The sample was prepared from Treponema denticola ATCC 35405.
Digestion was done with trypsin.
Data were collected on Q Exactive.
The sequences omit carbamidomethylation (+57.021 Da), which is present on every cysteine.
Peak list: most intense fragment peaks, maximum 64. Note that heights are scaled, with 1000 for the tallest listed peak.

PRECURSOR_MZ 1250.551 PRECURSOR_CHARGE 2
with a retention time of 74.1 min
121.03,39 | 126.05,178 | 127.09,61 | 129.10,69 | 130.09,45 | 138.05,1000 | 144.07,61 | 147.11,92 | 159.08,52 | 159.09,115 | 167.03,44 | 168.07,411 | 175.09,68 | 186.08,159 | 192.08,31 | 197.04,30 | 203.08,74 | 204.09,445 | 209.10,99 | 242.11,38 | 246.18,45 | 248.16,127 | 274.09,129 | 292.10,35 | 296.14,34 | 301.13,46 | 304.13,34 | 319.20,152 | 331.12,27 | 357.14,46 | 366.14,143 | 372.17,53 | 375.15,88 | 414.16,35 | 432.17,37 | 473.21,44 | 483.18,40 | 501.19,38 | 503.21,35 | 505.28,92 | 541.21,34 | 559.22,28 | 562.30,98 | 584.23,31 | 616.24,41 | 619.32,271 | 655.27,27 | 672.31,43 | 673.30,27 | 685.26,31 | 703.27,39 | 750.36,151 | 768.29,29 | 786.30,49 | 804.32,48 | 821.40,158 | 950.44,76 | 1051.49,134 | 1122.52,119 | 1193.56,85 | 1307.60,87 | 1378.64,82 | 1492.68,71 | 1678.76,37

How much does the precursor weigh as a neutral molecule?
The neutral mass is 2499.087 Da, from (m/z − 1.00728) × 2.

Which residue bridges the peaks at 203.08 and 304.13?
Between the peaks lies a gap of 101.05, matching threonine (T), for which the residue mass is 101.05.

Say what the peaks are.
y1-H2O (129.10), y1-NH3 (130.09), y1 (147.11), imm(W) (159.09), a2 (175.09), b2 (203.08), y2 (248.16), int(GGW) (301.13), b3 (304.13), y3 (319.20), int(GTDG) (331.12), int(WNA) (372.17), int(TGTD) (375.15), int(MGGW) (432.17), int(TWNA) (473.21), y4 (505.28), b6-H2O (559.22), y5 (562.30), b7-H2O (616.24), y6 (619.32), b8-H2O (703.27), y7 (750.36), b9-H2O (804.32), y8 (821.40), y9 (950.44), y10 (1051.49), y11 (1122.52), y12 (1193.56), y13 (1307.60), y14 (1378.64), y15 (1492.68), y16 (1678.76)

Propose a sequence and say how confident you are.
AMTGTDGSTWNANAATEAMGGWATK
Confidence in the match: near certain

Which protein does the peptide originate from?
Galactose/glucose-binding lipoprotein (mglB, Q73KK1), residues 161 to 185.